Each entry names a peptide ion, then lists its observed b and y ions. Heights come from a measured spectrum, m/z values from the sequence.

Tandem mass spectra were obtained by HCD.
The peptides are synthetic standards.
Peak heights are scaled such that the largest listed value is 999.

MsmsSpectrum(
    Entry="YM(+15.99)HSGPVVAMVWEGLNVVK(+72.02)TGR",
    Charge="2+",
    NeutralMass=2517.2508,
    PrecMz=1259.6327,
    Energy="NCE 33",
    peakList=[(175.12,230,"y1"),(232.14,118,"y2"),(311.11,123,"b2"),(333.19,212,"y3"),(448.16,276,"b3"),(533.30,231,"y4"),(535.20,198,"b4"),(592.22,132,"b5"),(632.37,130,"y5"),(788.34,140,"b7"),(845.48,164,"y7"),(887.41,207,"b8"),(958.45,92,"b9"),(958.57,84,"y8"),(1015.59,633,"y9"),(1089.49,103,"b10"),(1104.58,487,"y20 2+"),(1144.63,316,"y10"),(1188.55,117,"b11"),(1330.71,779,"y11"),(1429.78,463,"y12"),(1560.82,530,"y13"),(1631.86,999,"y14"),(1730.93,347,"y15"),(1927.05,267,"y17"),(1984.07,469,"y18")]
)

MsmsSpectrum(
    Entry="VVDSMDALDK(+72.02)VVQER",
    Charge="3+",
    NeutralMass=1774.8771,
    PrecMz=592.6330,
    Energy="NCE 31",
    peakList=[(175.12,793,"y1"),(199.14,301,"b2"),(266.15,12,"y4 2+"),(304.16,192,"y2"),(314.17,266,"b3"),(415.74,43,"y6 2+"),(432.22,371,"y3"),(531.29,999,"y4"),(573.77,33,"b10 2+"),(623.31,38,"b11 2+"),(630.36,401,"y5"),(647.27,94,"b6"),(688.35,42,"y11 2+"),(718.31,95,"b7"),(801.39,7,"b14 2+"),(830.47,254,"y6"),(831.39,152,"b8"),(838.91,34,"y14 2+"),(945.50,279,"y7"),(946.42,66,"b9"),(1058.58,100,"y8"),(1146.53,10,"b10"),(1244.65,6,"y10")]
)

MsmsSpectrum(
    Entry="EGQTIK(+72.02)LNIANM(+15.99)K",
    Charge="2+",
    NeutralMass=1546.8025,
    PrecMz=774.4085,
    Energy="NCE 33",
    peakList=[(147.11,268,"y1"),(187.07,76,"b2"),(294.15,257,"y2"),(315.13,310,"b3"),(408.19,523,"y3"),(416.18,239,"b4"),(479.23,676,"y4"),(529.26,86,"b5"),(592.31,260,"y5"),(706.36,675,"y6"),(729.38,72,"b6"),(819.44,665,"y7"),(1019.56,999,"y8"),(1132.64,288,"y9"),(1233.69,226,"y10")]
)